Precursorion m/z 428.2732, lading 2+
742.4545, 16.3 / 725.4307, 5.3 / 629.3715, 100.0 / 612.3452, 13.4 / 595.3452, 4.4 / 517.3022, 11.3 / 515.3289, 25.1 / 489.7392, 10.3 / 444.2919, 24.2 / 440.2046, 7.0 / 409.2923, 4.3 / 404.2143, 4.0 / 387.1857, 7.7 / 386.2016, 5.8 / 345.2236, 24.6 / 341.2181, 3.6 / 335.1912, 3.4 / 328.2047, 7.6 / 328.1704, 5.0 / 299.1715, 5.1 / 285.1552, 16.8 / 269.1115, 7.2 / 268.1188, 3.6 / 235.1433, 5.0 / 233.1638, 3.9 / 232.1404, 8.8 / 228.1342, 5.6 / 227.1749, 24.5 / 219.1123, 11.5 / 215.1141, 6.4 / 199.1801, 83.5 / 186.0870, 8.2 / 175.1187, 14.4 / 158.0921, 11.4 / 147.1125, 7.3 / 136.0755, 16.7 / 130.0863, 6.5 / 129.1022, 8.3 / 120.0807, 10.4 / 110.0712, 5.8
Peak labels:
m/z 175.12: y1 +R
m/z 232.14: y2 +G
m/z 345.22: y3 +I
m/z 444.29: y4 +V
m/z 515.33: y5 +A
m/z 629.37: y6 +N
m/z 742.45: y7 +L
m/z 227.17: b2 +LL
m/z 341.22: b3 +N
m/z 158.09: y1-NH3
m/z 215.11: y2-NH3
m/z 612.35: y6-NH3
m/z 725.43: y7-NH3
m/z 199.18: a2
m/z 186.09: NA internal
m/z 228.13: LN internal
m/z 285.16: NAV internal
m/z 299.17: LNA internal
Leading candidate: LLNAVIGR
Conf.: 99%
Modifications: none; Molecular formula: C38H70N12O10; Bond coverage: 7 of 7; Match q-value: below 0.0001; From protein: Transient receptor potential cation channel protein painless (pain, Q9W0Y6); Protein positions: 329-336; Neutral mass: 854.532 Da

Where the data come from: Taxonomy: Drosophila melanogaster. The enzyme used for digestion was trypsin. Spectra were acquired by HCD fragmentation; the instrument was Q Exactive.